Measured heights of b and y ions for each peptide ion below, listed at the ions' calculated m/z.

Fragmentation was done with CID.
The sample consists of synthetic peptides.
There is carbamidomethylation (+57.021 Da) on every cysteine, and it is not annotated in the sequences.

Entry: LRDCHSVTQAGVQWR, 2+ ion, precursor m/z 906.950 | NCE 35
270.192 9 b2
361.198 7 y2
385.219 54 b3
422.725 1 y7++
434.708 11 b7++
473.249 1 y8++
485.232 3 b8++
489.257 16 y3
545.250 20 b4
549.261 5 b9++
566.299 4 y10++
584.780 16 b10++
588.325 8 y4
613.291 32 b11++
645.347 33 y5
662.825 20 b12++
682.309 24 b5
714.844 11 y12++
716.384 49 y6
726.854 21 b13++
769.341 12 b6
772.357 12 y13++
819.894 16 b14++
844.442 39 y7
850.408 33 y14++
868.409 34 b7
945.490 76 y8
969.457 11 b8
1044.558 37 y9
1097.516 25 b9
1131.591 67 y10
1168.553 25 b10
1225.574 13 b11
1268.649 42 y11
1324.643 30 b12
1428.680 100 y12
1452.701 26 b13
1543.707 45 y13
1638.781 33 b14

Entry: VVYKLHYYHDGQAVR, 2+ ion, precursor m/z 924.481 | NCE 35
345.224 2 y3
362.207 4 b3
391.699 1 y7++
473.283 2 y4
490.302 7 b4
530.305 80 y5
533.790 1 b8++
603.386 24 b5
623.292 4 y10++
645.331 17 y6
679.834 8 y11++
688.343 2 b11++
740.445 24 b6
743.881 22 y12++
782.390 33 y7
787.891 3 b13++
825.413 50 y13++
837.425 4 b14++
874.947 3 y14++
903.509 28 b7
945.454 57 y8
1066.572 18 b8
1108.517 73 y9
1203.631 11 b9
1245.576 100 y10
1318.658 45 b10
1358.660 35 y11
1486.755 3 y12
1503.738 2 b12
1574.775 1 b13
1649.818 2 y13
1673.844 6 b14

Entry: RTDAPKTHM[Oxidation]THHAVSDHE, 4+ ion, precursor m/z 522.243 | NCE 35
285.119 13 y2
373.183 61 b3
385.711 8 b7++
397.675 58 y7++
431.544 5 b11+++
439.519 8 y11+++
444.220 32 b4
454.241 11 b8++
466.204 5 y8++
473.202 45 y12+++
477.230 61 b12+++
487.178 16 y4
500.909 53 b13+++
527.759 5 b9++
533.932 11 b14+++
541.273 5 b5
548.251 8 y14+++
562.943 5 b15+++
571.930 100 y15+++
578.282 8 b10++
586.247 39 y5
590.246 16 y10++
601.285 53 b16+++
610.273 5 y16+++
643.955 5 y17+++
646.812 55 b11++
657.284 39 y6
658.775 29 y11++
669.368 34 b6
709.299 26 y12++
715.341 11 b12++
773.347 5 y13++
794.343 5 y7
901.424 5 b16++

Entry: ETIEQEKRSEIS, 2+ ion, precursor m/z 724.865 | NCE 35
231.098 1 b2
344.182 2 b3
435.209 4 y4
473.224 5 b4
488.757 4 y8++
507.764 3 b8++
551.280 7 b9++
553.278 10 y9++
591.310 28 y5
601.283 6 b5
609.820 20 y10++
615.802 30 b10++
660.344 23 y11++
672.344 100 b11++
719.405 9 y6
730.325 2 b6
848.447 16 y7
858.420 2 b7
976.506 19 y8
1014.521 8 b8
1101.553 2 b9
1105.548 13 y9
1218.632 3 y10
1230.596 3 b10